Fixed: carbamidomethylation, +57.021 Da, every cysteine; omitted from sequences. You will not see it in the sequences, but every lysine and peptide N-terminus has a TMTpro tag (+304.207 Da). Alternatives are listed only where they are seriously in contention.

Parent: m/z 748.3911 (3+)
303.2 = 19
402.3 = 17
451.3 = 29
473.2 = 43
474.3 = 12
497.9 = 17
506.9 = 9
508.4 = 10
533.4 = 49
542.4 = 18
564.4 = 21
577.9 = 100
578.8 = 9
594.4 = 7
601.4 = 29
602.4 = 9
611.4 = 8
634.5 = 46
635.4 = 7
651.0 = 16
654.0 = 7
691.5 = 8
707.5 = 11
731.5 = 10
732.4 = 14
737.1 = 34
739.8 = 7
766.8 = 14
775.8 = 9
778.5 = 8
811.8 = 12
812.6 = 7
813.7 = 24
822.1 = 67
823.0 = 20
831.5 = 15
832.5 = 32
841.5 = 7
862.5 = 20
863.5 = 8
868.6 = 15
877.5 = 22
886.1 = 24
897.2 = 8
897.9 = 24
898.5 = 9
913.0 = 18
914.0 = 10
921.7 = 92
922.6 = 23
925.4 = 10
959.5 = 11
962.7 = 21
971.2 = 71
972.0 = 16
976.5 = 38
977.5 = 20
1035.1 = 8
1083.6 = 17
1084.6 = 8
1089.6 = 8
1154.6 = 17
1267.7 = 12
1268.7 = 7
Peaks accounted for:
y2: 303.2
y3: 402.3
y4: 473.2
y4 iso1: 474.3
b8++: 577.9
y5: 601.4
y5 iso1: 602.4
b9++: 634.5
y12-H2O++: 651.0
b10++: 691.5
b4: 778.5
b12++: 822.1
y7: 862.5
y7 iso1: 863.5
b13++: 886.1
b14++: 921.7
b5: 925.4
y8-NH3: 959.5
b15++: 971.2
y8: 976.5
y8 iso1: 977.5
b16++: 1035.1
b7: 1083.6
b7 iso1: 1084.6
y9: 1089.6
b8: 1154.6
b9: 1267.7
b9 iso1: 1268.7
Assignment: LMNDFSAALNNFQAVQR
Probability: 0.99
Modified residues: only the fixed ones | Formula: C92[13C]7H156N26[15N]2O29S | Share of listed intensity explained: 56% | Bond coverage: 11 of 16 | From protein: Syntaxin-12 (STX12, Q86Y82) | Residues: 106-122

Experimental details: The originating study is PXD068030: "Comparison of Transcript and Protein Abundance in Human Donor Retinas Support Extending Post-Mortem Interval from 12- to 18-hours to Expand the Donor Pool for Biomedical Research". Origin (species): Homo sapiens. The sample: material: retina (macular punch inferior to fovea); mixed in multiplex: post-mortem interval 12 h and 18 h, 7 donors; fraction: high pH fraction 32% acetonitrile. The protease here was trypsin. Recorded with CID fragmentation (instrument: Orbitrap Eclipse). MS2 resolution: low (0.5 m/z tolerance).